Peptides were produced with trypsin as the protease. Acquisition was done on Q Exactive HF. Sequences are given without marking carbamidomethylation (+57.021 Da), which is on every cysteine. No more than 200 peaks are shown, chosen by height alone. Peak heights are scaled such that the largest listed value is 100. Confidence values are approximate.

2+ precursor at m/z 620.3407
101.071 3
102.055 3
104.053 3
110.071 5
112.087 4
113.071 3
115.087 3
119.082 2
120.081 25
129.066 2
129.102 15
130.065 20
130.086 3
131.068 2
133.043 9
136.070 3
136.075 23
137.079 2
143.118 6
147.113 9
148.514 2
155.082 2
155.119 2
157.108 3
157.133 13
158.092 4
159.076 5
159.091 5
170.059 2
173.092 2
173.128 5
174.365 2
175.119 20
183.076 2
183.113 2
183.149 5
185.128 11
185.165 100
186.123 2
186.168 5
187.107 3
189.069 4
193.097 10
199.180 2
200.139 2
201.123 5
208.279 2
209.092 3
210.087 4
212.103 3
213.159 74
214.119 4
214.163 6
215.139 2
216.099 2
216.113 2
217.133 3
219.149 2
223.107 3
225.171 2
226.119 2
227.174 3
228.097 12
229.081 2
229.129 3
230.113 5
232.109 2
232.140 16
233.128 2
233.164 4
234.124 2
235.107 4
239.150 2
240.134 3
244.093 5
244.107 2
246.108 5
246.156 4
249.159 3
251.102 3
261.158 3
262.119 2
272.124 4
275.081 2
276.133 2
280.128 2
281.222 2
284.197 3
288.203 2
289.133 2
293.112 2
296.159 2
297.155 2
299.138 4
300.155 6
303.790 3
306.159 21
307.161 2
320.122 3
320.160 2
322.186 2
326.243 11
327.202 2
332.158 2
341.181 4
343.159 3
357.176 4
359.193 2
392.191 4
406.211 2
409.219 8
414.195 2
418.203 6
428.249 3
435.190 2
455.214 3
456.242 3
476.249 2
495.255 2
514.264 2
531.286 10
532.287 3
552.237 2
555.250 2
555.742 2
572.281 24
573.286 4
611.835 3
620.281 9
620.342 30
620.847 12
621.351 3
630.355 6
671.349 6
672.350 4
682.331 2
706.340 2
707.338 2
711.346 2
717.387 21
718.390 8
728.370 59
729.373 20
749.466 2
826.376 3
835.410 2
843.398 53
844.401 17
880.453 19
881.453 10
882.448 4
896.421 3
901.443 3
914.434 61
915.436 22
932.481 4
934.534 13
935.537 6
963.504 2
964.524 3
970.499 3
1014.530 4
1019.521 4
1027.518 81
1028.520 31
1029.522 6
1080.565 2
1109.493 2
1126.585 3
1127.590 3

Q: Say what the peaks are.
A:
112.087 R-17 immonium
136.075 Y immonium
137.079 Y immonium isotope
157.108 y1-18
157.133 int LA-28
158.092 y1-17
175.119 y1
185.128 int LA
185.165 a2
186.168 a2 isotope
213.159 b2
214.163 b2 isotope
229.129 y2-17
235.107 int YA
244.093 int ADG
246.156 y2
272.124 int DGV
284.197 int VLA
300.155 int LAD
320.160 int GVY
326.243 b3
343.159 int ADGV
357.176 int LADG
392.191 y3-17
409.219 y3
435.190 int DGVY
514.264 y9^2+
555.250 y4-17
572.281 y4
573.286 y4 isotope
620.342 precursor^2+
620.847 precursor^2+ isotope
621.351 precursor^2+ 2nd isotope
671.349 y5
672.350 y5 isotope
711.346 y6-17
728.370 y6
729.373 y6 isotope
826.376 y7-17
843.398 y7
844.401 y7 isotope
896.421 y8-18
914.434 y8
915.436 y8 isotope
1027.518 y9
1028.520 y9 isotope
1029.522 y9 2nd isotope
1126.585 y10
1127.590 y10 isotope

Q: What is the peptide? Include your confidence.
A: LVLADGVYYAR, 99%

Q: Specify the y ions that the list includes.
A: y1, y2, y3, y4, y5, y6, y7, y8, y9 and y10.